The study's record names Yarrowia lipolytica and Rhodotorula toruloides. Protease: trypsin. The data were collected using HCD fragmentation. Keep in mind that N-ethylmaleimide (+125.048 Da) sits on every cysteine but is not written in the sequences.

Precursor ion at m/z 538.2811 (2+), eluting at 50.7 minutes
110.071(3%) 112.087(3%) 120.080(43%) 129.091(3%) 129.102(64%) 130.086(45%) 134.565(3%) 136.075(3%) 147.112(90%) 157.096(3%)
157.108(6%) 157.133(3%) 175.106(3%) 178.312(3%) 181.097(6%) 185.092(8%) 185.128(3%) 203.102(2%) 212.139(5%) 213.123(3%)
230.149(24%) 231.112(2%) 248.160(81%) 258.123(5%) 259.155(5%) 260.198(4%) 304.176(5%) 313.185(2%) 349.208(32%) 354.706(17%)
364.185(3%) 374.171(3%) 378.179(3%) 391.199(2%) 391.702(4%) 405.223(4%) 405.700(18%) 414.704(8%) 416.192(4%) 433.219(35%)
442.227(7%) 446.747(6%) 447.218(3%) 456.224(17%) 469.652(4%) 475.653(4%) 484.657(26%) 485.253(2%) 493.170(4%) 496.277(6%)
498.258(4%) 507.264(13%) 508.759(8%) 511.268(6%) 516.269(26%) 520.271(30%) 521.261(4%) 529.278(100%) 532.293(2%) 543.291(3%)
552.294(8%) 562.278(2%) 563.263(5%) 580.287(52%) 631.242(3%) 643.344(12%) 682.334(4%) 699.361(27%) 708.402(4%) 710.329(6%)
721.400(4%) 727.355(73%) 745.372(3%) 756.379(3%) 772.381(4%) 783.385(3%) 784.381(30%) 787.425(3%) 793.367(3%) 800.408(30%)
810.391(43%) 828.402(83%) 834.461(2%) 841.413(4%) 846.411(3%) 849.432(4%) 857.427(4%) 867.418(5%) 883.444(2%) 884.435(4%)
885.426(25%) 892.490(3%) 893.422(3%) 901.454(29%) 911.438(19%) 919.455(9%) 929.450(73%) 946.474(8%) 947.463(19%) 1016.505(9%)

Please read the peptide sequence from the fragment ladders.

With a charge of 2+, the precursor at m/z 538.2811 amounts to 1074.548 Da as a neutral molecule.

From a start of water plus a proton (19.018), the y ions read from the C-terminal end:
y1 147.112: +128.094 = K
y2 248.160: +101.048 = T
y3 349.208: +101.048 = T
y4 496.277: +147.069 = F
y5 643.344: +147.067 = F
y6 772.381: +129.037 = E
y7 919.455: +147.074 = F
End of the y ladder to MH+: 156.10 = R

The b ladder begins at 1.007 (a proton) and is read from the N-terminus:
b2 304.176: +303.169 = a gap, perhaps F + R
b3 433.219: +129.043 = E
b4 580.287: +147.068 = F
b5 727.355: +147.068 = F
b6 828.402: +101.047 = T
b7 929.450: +101.048 = T
From the last b ion to the whole peptide (MH+, less water): 128.09 = K

Sequence matched: RFEFFTTK (theoretical mass 1074.550 Da).

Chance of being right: 0.99
Peak assignments: imm(R-NH3) 112.09, imm(F) 120.08, y1-H2O 129.10, y1-NH3 130.09, y1 147.11, internal TT-CO 175.11, internal TT-H2O 185.09, internal TT 203.10, y2-H2O 230.15, y2 248.16, b2 304.18, y3 349.21, b5^2 364.19, y6-NH3^2 378.18, a3 405.22, b6-H2O^2 405.70, b6^2 414.70, b3-NH3 416.19, b3 433.22, b7-H2O^2 456.22, y4 496.28, parent-H2O^2 529.28, a4 552.29, b4-H2O 562.28, b4-NH3 563.26, b4 580.29, y5 643.34, a5 699.36, b5-NH3 710.33, b5 727.36, y6 772.38, a6 800.41, b6-H2O 810.39, b6 828.40, a7 901.45, b7-H2O 911.44, y7 919.46, b7 929.45